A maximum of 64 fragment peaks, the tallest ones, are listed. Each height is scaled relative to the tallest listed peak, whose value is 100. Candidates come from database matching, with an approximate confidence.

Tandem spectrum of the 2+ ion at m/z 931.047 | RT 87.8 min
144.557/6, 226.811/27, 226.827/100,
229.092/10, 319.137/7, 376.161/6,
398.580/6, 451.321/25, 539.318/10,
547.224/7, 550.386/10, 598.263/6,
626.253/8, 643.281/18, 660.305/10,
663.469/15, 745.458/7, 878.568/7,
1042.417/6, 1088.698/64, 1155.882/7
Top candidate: NNFGNLIPLSQLVK[TMTpro]
Confidence: high
Calculated mass: 1860.0794 Da
Share of listed intensity explained: 52%
Backbone bonds with an ion: 9 of 13
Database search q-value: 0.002
Order taken from the database: G4-N5, P8-L9, S10-Q11
Fragment annotation:
* 451.321 = y1 +K[TMTpro]
* 550.386 = y2 +V
* 663.469 = y3 +L
* 878.568 = y5 +SQ
* 1088.698 = y7 +PL
* 229.092 = b2 +NN
* 376.161 = b3 +F
* 547.224 = b5 +GN
* 660.305 = b6 +L
* 643.281 = b6-17
* 319.137 = NFG internal
* 539.318 = PLSQL internal

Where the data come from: Cleavage enzyme: trypsin. What were the spectra measured on? Orbitrap Fusion Lumos.